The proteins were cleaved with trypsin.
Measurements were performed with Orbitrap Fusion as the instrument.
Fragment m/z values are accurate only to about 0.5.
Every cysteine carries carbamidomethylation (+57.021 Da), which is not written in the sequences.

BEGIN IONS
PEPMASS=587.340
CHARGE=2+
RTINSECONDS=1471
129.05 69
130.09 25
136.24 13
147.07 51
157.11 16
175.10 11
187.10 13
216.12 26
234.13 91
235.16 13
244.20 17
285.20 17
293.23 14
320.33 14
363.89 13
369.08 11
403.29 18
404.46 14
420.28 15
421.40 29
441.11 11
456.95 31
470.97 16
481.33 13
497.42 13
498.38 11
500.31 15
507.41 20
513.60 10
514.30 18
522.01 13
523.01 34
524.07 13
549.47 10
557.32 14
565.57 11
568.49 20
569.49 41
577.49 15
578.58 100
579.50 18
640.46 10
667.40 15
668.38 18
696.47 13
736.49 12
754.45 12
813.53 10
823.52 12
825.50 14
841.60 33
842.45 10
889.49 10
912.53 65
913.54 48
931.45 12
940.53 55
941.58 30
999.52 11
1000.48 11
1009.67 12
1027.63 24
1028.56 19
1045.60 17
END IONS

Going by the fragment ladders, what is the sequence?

The precursor, m/z 587.340 with charge state 2+, has neutral mass 1172.665 Da.

y-ion ladder, read starting at the C-terminus, from H2O plus a proton (19.018):
y1 147.07: +128.05 = K/Q
y2 234.13: +87.06 = S
y(n) 420.28: +186.15 = a gap, perhaps W, or A + D, or E + G, or S + V
y(n) 507.41: +87.13 = S
y(n) 889.49: +382.08 = an unresolved gap
Intact peptide (MH+) less the final y ion: 284.18 = a gap, perhaps F + H, or H + M(+15.99), or K/Q + R

b series, N-terminal residue first, counted from a proton (1.007):
b2 285.20: +284.19 = a gap, perhaps F + H, or H + M(+15.99), or K/Q + R
b4 568.49: +283.29 = a gap, perhaps P + W
b5 667.40: +98.91 = V
b6 754.45: +87.05 = S
b7 841.60: +87.15 = S
b8 940.53: +98.93 = V
b9 1027.63: +87.10 = S
Gap between the last b ion and the whole peptide (MH+, less water): 128.03 = K/Q

The steps fix [284.19][283.29]VSSVS(K/Q), where a mass stands for residues that they leave open.

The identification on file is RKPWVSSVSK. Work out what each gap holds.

- RK: calculated 284.196, observed 284.19
- PW: calculated 283.132, observed 283.29
Total: 1172.667 Da calculated, 1172.665 Da from the precursor.

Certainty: confident, 99%
Peak assignments: 129.05: a1 | 147.07: y1 | 216.12: y2-H2O | 234.13: y2 | 285.20: b2 | 403.29: y4-NH3 | 420.28: y4 | 507.41: y5 | 568.49: b4 | 578.58: precursor-H2O^2 | 667.40: b5 | 736.49: b6-H2O | 754.45: b6 | 823.52: b7-H2O | 841.60: b7 | 842.45: b7+i | 889.49: y8 | 940.53: b8 | 941.58: b8+i | 1009.67: b9-H2O | 1027.63: b9 | 1028.56: b9+i